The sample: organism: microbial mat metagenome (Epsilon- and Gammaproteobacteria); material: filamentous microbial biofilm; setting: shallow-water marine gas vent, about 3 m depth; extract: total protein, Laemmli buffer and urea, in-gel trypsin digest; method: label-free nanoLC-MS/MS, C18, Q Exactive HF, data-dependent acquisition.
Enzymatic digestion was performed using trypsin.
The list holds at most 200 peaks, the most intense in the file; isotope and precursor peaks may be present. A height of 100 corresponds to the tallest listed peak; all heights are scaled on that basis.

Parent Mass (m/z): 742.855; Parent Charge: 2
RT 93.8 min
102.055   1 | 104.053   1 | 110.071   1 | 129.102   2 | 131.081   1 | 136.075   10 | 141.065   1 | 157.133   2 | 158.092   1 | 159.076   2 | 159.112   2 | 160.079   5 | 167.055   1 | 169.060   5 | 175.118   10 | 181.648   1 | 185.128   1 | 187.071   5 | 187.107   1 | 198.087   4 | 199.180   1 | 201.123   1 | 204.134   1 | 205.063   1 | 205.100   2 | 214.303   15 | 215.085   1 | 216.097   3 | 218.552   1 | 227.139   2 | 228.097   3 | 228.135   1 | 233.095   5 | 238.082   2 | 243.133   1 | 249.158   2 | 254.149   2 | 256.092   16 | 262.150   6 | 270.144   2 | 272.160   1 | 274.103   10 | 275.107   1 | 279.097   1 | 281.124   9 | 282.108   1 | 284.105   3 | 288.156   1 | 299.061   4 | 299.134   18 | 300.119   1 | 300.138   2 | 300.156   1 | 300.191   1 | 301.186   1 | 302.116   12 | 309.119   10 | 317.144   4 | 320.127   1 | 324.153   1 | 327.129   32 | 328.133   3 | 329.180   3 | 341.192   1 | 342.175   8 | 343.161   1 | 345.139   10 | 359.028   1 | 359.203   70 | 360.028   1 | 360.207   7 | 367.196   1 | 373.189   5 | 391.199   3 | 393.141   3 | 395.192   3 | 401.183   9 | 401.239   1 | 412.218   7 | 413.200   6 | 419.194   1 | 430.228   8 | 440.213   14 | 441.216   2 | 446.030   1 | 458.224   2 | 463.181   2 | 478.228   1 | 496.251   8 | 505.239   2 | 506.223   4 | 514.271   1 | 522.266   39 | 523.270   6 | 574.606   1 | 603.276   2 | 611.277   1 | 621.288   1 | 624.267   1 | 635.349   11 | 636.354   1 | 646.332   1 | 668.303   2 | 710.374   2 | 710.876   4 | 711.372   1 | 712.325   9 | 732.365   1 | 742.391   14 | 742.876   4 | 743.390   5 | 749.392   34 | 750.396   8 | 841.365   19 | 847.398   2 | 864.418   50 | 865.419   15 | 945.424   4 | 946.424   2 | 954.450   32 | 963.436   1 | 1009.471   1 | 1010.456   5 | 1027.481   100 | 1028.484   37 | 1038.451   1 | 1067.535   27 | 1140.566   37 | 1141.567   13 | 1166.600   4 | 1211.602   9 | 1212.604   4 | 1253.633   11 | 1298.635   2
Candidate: EGSALYDNLYPSR, 99%
Modified residues: none | Theoretical neutral mass: 1483.6943 Da | Matched intensity: 67% | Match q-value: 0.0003 | Observed mass: 1483.695 Da
Peak annotations:
- y8, 1027.481
- y3, 359.203
- y7, 864.418
- y4, 522.266
- y9, 1140.566
- y8 M+1, 1028.484
- y6, 749.392
- b4-H2O, 327.129
- b3-H2O, 256.092
- y7 M+1, 865.419
- b5-H2O, 440.213
- y9 M+1, 1141.567
- y5, 635.349
- y1, 175.118
- b3, 274.103
- imm Y, 136.075
- b4, 345.139
- y10, 1211.602
- y3-NH3, 342.175
- a5, 430.228
- y6 M+1, 750.396
- y3 M+1, 360.207
- y4 M+1, 523.270
- y2, 262.150
- b2-H2O, 169.060
- y8-NH3, 1010.456
- b2, 187.071
- b9-H2O, 945.424
- int(LYDN), 506.223
- y10 M+1, 1212.604
- a4, 317.144
- int(GSA-H2O), 198.087
- int(GSAL), 329.180
- int(YDN), 393.141
- int(NLY), 391.199
- int(GSA), 216.097
- b4-H2O M+1, 328.133
- a2, 159.076
- int(AL-CO), 157.133
- b6-H2O, 603.276
- b5-H2O M+1, 441.216
- y4-NH3, 505.239
- b9-H2O M+1, 946.424
- y7-NH3, 847.398
- b5, 458.224
- int(SAL-H2O), 254.149
- y11, 1298.635
- int(AL), 185.128
- y3-H2O, 341.192
- b6, 621.288
- y5 M+1, 636.354
- int(YD), 279.097
- y6-NH3, 732.365
- int(SAL), 272.160
- b9, 963.436
- y8-H2O, 1009.471
- y1-NH3, 158.092
- b3 M+1, 275.107
- int(DNL), 343.161
- a1, 102.055
- int(NL), 228.135